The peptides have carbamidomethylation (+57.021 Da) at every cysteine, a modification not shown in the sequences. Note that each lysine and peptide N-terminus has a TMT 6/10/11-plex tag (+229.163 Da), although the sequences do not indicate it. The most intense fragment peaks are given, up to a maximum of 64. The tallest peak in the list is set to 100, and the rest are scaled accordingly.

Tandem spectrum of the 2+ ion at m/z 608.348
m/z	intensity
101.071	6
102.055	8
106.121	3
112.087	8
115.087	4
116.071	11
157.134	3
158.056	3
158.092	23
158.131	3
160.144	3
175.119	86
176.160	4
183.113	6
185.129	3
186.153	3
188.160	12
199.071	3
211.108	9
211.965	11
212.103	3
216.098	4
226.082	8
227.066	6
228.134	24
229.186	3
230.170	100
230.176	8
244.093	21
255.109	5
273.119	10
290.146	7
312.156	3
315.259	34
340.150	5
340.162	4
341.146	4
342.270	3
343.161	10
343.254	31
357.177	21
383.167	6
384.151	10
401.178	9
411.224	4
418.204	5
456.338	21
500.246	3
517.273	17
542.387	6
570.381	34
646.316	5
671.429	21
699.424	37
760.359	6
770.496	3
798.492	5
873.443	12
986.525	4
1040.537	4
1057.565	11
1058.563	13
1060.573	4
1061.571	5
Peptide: ILNEVQDR
Certainty: 0.99
Alternatives: nothing close
Bond coverage: 7 of 7 | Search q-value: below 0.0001 | From protein: ATP-dependent RNA helicase WM6 (Hel25E, Q27268) | Position in protein: 396-403
Annotated peaks: [(101.071, "immonium Q"), (102.055, "immonium E"), (112.087, "immonium R-NH3"), (158.092, "y(1)-NH3"), (175.119, "y(1)"), (216.098, "int NE-CO"), (226.082, "int NE-H2O"), (228.134, "int LN"), (230.170, "intact tag"), (244.093, "int NE"), (273.119, "y(2)-NH3"), (290.146, "y(2)"), (315.259, "a(1)"), (343.161, "int NEV"), (343.254, "b(1)"), (357.177, "int LNE"), (401.178, "y(3)-NH3"), (418.204, "y(3)"), (456.338, "b(2)"), (500.246, "y(4)-NH3"), (517.273, "y(4)"), (542.387, "a(3)"), (570.381, "b(3)"), (646.316, "y(5)"), (671.429, "a(4)"), (699.424, "b(4)"), (760.359, "y(6)"), (770.496, "a(5)"), (798.492, "b(5)"), (873.443, "y(7)")]

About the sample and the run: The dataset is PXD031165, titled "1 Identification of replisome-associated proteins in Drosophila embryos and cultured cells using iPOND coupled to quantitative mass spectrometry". Organism(s): Drosophila melanogaster. Conditions of this sample: material: whole embryos; time: 3-5 h after egg laying (post-MZT); extract: iPOND streptavidin pull-down of EdU-labelled nascent chromatin; multiplexed conditions: EdU pulse and thymidine chase replicates. The peptides result from digestion with trypsin. The peptide ions were fragmented by HCD.